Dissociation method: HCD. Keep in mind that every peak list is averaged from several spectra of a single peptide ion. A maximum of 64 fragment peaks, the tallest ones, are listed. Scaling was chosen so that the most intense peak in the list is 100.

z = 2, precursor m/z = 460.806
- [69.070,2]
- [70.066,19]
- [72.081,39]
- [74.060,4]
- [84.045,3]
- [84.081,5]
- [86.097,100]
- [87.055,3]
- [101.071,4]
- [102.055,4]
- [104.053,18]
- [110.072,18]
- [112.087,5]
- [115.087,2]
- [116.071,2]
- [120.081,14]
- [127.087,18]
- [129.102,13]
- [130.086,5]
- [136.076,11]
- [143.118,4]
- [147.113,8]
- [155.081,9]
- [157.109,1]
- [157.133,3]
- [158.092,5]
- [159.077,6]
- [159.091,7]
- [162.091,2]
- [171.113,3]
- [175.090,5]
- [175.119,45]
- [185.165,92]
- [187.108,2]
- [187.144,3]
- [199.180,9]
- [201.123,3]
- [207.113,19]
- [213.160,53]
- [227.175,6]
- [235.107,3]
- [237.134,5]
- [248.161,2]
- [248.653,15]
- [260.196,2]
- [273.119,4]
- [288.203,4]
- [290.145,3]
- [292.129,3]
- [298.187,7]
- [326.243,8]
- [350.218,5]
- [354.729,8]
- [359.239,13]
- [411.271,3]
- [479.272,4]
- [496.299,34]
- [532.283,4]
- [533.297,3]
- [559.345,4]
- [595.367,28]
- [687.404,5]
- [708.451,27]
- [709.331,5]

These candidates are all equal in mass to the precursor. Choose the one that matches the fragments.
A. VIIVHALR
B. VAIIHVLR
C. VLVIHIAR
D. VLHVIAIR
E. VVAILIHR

Option: A; peptide: VIIVHALR. Matched ions (b and y): 12 for A, 4 for B, 8 for C, 8 for D and 2 for E.

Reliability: 0.99
Assigned peaks: 72.081 -> imm. V | 86.097 -> imm. L/I | 110.072 -> imm. H | 112.087 -> imm. R-NH3 | 157.109 -> y1-H2O | 158.092 -> y1-NH3 | 175.119 -> y1 | 185.165 -> a2 | 199.180 -> internal-II-CO | 213.160 -> b2 | 227.175 -> internal-II | 237.134 -> internal-VH | 248.653 -> y4^2 | 288.203 -> y2 | 298.187 -> y5^2 | 326.243 -> b3 | 350.218 -> internal-IVH | 354.729 -> y6^2 | 359.239 -> y3 | 411.271 -> y7^2 | 479.272 -> y4-NH3 | 496.299 -> y4 | 595.367 -> y5 | 708.451 -> y6